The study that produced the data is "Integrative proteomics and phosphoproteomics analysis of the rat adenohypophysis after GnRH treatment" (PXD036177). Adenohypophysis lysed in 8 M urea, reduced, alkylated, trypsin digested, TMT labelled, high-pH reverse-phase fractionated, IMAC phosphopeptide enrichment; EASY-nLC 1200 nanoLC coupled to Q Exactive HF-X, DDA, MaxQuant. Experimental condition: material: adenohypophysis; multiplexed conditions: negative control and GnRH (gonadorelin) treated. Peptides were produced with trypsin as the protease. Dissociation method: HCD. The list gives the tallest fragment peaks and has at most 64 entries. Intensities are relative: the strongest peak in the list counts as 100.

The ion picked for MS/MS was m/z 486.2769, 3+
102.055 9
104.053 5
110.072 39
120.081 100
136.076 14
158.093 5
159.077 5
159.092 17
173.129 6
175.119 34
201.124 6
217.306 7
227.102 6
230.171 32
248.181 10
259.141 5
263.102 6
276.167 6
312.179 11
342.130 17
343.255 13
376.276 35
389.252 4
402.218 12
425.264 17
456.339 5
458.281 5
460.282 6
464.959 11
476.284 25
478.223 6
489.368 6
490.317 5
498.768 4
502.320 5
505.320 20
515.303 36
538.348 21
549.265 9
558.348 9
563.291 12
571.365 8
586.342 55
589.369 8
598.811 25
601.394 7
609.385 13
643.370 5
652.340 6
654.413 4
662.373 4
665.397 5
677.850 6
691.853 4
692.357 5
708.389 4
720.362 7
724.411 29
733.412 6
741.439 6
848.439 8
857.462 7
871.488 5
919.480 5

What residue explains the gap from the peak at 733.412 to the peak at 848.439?
Gap of 115.027 observed, consistent with residue mass 115.027 for asparagine (N) with deamidation.

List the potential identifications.
(+229.16)-DGLAFN(+0.98)ALIHR
How sure: 99%

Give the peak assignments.
110.072 [immonium H]; 120.081 [immonium F]; 158.093 [y1-NH3]; 175.119 [y1]; 230.171 [tag ion]; 263.102 [internal FN(+0.98)]; 312.179 [y2]; 402.218 [b2]; 425.264 [y3]; 515.303 [b3]; 538.348 [y4]; 558.348 [a4]; 586.342 [b4]; 609.385 [y5]; 724.411 [y6]; 733.412 [b5]; 848.439 [b6]; 871.488 [y7]; 919.480 [b7]

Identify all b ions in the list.
b2, b3, b4, b5, b6 and b7.